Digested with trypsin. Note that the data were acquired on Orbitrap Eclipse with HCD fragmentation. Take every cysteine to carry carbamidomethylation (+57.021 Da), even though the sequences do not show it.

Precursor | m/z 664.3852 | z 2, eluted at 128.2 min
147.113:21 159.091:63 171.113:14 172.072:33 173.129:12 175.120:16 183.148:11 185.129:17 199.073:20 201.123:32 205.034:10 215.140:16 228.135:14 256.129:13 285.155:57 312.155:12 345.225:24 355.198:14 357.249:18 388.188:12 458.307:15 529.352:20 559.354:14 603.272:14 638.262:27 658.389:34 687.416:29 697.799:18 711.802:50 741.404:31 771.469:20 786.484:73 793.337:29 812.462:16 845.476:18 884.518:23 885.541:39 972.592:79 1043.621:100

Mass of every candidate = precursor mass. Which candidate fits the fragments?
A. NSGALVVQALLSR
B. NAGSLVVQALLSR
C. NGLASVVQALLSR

Answer: C

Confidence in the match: 0.99
Ions assigned: 171.113 GL internal; 172.072 b2; 173.129 LS-CO internal; 175.120 y1; 185.129 LA internal; 201.123 LS internal; 228.135 VQ internal; 285.155 b3; 559.354 y5; 687.416 y6; 786.484 y7; 972.592 y9; 1043.621 y10